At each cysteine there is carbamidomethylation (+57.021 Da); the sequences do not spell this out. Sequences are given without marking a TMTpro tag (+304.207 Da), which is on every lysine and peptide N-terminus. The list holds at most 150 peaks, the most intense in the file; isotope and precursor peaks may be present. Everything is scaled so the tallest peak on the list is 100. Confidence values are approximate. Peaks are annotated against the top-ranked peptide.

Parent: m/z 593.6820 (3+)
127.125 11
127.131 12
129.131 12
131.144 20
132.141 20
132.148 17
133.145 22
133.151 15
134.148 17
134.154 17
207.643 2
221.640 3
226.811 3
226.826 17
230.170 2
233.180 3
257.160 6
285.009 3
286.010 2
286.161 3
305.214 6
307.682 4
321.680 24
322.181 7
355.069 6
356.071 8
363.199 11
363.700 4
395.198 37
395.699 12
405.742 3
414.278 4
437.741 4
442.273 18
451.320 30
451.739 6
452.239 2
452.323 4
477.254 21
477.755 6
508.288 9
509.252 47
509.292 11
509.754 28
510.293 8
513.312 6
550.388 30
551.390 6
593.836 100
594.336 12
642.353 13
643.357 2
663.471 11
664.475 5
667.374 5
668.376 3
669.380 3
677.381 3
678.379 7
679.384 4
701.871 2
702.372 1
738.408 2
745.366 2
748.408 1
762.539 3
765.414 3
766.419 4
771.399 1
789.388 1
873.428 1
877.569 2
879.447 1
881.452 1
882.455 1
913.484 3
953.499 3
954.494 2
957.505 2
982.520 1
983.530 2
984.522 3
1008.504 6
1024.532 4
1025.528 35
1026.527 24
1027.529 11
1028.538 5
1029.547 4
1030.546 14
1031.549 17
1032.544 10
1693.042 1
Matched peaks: 451.32 -> y1+ +K; 550.39 -> y2+ +V; 663.47 -> y3+ +I; 762.54 -> y4+ +V; 877.57 -> y5+ +D; 442.27 -> b1+ +H; 221.64 -> b1++; 513.31 -> b2+ +A; 257.16 -> b2++; 642.35 -> b3+ +E; 321.68 -> b3++; 789.39 -> b4+ +M(ox); 395.20 -> b4++; 451.74 -> b5++ +L; 509.25 -> b6++ +D; 953.50 -> b6-CH4SO+; 414.28 -> a1+; 305.21 -> intact tag; 127.13 -> reporter ion; 127.13 -> reporter ion; 129.13 -> reporter ion; 131.14 -> reporter ion; 132.14 -> reporter ion; 132.15 -> reporter ion; 133.15 -> reporter ion; 133.15 -> reporter ion; 134.15 -> reporter ion; 134.15 -> reporter ion; 322.18 -> b3++ M+1; 395.70 -> b4++ M+1; 452.24 -> b5++ M+1; 452.32 -> y1+ M+1; 509.75 -> b6++ M+1; 551.39 -> y2+ M+1; 643.36 -> b3+ M+1; 664.48 -> y3+ M+1; 954.49 -> b6-CH4SO+ M+1
Call: HAEM(ox)LDVIVK
ID confidence: 99%
Elemental formula: C67[13C]14H137N15[15N]4O22S; Matched intensity: 53%; Bonds covered: 9 of 9; Observed mass: 1778.024 Da; Order not fixed by the main ion series: none

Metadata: Proteins were subjected to digestion with trypsin. Mass spectrometer: Orbitrap Fusion Lumos.